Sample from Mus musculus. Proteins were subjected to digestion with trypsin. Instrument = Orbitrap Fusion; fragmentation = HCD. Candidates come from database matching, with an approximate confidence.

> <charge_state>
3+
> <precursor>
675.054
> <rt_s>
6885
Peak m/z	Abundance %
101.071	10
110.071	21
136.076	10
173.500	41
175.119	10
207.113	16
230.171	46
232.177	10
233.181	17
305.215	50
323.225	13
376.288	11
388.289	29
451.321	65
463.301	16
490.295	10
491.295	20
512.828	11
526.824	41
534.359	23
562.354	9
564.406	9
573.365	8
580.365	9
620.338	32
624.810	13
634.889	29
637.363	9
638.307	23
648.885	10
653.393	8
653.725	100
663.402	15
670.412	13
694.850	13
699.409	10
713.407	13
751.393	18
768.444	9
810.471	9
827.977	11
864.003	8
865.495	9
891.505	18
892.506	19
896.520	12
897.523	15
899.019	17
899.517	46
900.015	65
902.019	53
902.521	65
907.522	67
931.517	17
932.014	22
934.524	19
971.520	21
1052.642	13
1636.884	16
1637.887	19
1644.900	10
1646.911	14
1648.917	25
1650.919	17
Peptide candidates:
1. (+304.21)-WEK(+304.21)PFEM(+15.99)K(+304.21) | almost certain
PTMs: a TMTpro tag on the N-terminus, a TMTpro tag on K3, oxidation on M7 and a TMTpro tag on K8 | Molecular formula: C76[13C]21H150N14[15N]6O23S | Calculated monoisotopic mass: 2022.1430 Da | Backbone bonds with an ion: 6 of 7 | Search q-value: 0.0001 | Protein's organism: Bos taurus | Residues the ladder does not order: P4-F5
Fragment annotation: tag ion at 305.22 | y1 at 451.32 | a1 at 463.30 | b1 at 491.30 | b3²⁺ at 526.82 | y2-CH4SO at 534.36 | b2 at 620.34 | b5²⁺ at 648.89 | parent-CH4SO³⁺ at 653.73 | y3-CH4SO at 663.40 | b6²⁺ at 713.41 | y4-CH4SO at 810.47 | y5-CH4SO at 907.52 | y5 at 971.52 | b3 at 1052.64